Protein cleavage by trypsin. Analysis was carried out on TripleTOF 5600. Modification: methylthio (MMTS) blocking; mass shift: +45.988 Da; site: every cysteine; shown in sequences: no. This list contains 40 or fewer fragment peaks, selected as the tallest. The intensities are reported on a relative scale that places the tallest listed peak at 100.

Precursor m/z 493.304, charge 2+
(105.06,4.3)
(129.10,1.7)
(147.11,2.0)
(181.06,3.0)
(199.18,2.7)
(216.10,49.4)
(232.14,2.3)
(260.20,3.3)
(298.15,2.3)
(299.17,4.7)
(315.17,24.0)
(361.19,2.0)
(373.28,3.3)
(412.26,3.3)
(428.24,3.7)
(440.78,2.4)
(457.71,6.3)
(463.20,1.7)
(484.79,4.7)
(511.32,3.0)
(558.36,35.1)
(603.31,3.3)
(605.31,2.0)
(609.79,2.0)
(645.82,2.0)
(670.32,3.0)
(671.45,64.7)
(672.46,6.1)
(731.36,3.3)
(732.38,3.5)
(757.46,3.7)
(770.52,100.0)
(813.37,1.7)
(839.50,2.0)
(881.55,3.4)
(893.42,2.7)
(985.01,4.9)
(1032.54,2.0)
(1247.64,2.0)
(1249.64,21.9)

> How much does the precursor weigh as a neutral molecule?
Result 984.593 Da; calc: (m/z − 1.00728) × 2.

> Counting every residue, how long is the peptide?
Length: 9 residues.

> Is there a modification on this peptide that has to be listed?
The answer is no.

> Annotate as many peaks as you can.
147.11 [y1+], 260.20 [y2+], 373.28 [y3+], 558.36 [y5+], 671.45 [y6+], 770.52 [y7+], 216.10 [b2+], 315.17 [b3+], 428.24 [b4+], 839.50 [b8+], 129.10 [y1-H2O+], 881.55 [y8-NH3+], 484.79 [precursor-NH3++], 299.17 [internal IGQ], 412.26 [internal IGQI], 672.46 [y6+ M+1]

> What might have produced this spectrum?
SQVIGQILK
Certainty: 0.99

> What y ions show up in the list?
y1, y2, y3, y5, y6 and y7.

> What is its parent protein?
Post-transcriptional regulator MKT1L (MKT1L, Q38C92), residues 773 to 781.

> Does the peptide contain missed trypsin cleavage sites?
The peptide contains none.

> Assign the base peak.
The peak at m/z 770.52 comes from y7+, that is, the last 7 residues (VIGQILK), charge 1+.